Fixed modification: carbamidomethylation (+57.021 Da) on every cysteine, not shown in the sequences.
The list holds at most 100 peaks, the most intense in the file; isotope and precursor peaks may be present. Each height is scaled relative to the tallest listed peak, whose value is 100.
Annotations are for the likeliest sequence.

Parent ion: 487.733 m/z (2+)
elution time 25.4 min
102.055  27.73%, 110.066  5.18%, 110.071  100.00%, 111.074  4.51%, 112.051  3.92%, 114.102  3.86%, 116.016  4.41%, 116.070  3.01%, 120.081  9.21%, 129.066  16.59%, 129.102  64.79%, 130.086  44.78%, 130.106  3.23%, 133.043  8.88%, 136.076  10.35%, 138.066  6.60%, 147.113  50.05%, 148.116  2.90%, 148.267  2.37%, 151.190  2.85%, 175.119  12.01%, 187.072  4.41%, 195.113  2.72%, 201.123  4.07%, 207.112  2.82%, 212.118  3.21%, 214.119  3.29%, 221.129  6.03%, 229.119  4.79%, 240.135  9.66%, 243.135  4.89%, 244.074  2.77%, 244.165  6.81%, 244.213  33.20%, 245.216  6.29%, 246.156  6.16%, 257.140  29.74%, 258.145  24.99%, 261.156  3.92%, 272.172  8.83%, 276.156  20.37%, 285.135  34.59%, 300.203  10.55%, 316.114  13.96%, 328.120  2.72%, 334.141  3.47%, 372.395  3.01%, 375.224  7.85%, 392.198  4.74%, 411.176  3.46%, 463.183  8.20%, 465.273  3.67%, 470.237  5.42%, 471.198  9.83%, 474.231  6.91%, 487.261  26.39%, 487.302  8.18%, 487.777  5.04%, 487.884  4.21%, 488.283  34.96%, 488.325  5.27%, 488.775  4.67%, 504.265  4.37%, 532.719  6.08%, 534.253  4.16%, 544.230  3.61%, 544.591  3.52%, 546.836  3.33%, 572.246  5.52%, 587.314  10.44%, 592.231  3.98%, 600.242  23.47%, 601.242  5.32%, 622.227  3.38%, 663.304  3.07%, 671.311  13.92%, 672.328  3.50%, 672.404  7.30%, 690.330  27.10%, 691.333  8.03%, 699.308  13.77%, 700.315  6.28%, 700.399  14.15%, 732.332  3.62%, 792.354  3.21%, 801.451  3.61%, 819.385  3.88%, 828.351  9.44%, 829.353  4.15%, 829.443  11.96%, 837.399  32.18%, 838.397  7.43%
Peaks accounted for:
147.113  y1 +K
276.156  y2 +E
375.224  y3 +V
504.265  y4 +E
690.330  y6 +GE
837.399  y7 +F
285.135  b2 +HF
471.198  b4 +GE
600.242  b5 +E
699.308  b6 +V
828.351  b7 +E
129.102  y1-H2O
130.086  y1-NH3
258.145  y2-H2O
819.385  y7-H2O
257.140  a2
572.246  a5
671.311  a6
187.072  internal GE
201.123  internal EV-CO
229.119  internal EV
316.114  internal GEE
334.141  internal FGE
463.183  internal FGEE
102.055  imm. E
110.071  imm. H
120.081  imm. F
111.074  imm. H isotope
130.106  y1-H2O isotope
148.116  y1 isotope
601.242  b5 isotope
691.333  y6 isotope
700.315  b6 isotope
829.353  b7 isotope
838.397  y7 isotope
First choice: HFGEEVEK - 99%
PTMs: none; Intensity explained: 62%; Backbone bonds with an ion: 6 of 7; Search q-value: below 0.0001; From protein: Ubiquitin carboxyl-terminal hydrolase, putative (EHI_200820, C4M3Y7); Organism: Entamoeba histolytica; Measured neutral mass: 973.451 Da

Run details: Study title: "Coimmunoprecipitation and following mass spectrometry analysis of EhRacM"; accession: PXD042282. Origin (species): Entamoeba histolytica HM-1:IMSS. Sample conditions: strain: HM-1:IMSS; material: trophozoites; genotype: empty vector (pEhEx-HA mock); treatment: DSP crosslinking; medium: BIS medium; extract: anti-HA co-immunoprecipitation eluate. Proteolysis was carried out with trypsin. The mass spectrometer was Orbitrap Fusion Lumos.